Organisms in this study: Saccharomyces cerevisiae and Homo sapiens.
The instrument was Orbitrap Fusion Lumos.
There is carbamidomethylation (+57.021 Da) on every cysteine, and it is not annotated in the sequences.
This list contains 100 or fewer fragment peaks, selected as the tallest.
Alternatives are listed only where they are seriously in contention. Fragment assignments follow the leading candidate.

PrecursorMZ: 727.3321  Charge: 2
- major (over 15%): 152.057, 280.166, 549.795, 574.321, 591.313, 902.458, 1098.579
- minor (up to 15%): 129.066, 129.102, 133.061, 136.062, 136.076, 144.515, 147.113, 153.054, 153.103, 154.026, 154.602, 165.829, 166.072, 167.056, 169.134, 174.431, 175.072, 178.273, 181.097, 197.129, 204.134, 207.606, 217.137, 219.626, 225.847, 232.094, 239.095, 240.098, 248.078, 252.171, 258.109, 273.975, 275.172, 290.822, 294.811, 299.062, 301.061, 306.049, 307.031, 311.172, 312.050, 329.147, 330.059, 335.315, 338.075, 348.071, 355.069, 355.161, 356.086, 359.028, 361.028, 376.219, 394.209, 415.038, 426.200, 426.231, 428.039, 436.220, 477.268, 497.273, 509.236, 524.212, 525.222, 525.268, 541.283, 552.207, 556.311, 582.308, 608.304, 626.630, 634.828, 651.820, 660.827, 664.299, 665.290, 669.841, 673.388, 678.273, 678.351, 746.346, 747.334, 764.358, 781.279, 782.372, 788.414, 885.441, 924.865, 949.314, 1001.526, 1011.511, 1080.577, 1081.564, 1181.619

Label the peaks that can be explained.
129.066 internal AG, 129.102 y1-H2O, 147.113 y1, 169.134 internal PV-CO, 175.072 b2, 197.129 internal PV, 204.134 y2, 258.109 b3-H3PO4, 275.172 y3, 311.172 internal PVN, 329.147 internal VND, 338.075 b3-H2O, 355.161 b4-H3PO4, 356.086 b3, 376.219 y4, 426.200 internal PVND, 477.268 y5, 524.212 a5, 525.222 a5 13C, 525.268 internal PVNDV, 541.283 y11-NH3^2, 549.795 y11^2, 552.207 b5, 556.311 y6-H2O, 574.321 y6, 591.313 y12-H3PO4^2, 634.828 y13-H3PO4^2, 673.388 y7, 678.351 prec-H3PO4^2, 781.279 b7, 782.372 b8-H3PO4, 788.414 y8, 885.441 y9-NH3, 902.458 y9, 1001.526 y10, 1080.577 y11-H2O, 1081.564 y11-H2O 13C, 1098.579 y11, 1181.619 y12-H3PO4

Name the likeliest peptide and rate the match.
SST[Phospho]PVNDVPTTAGK
How sure: high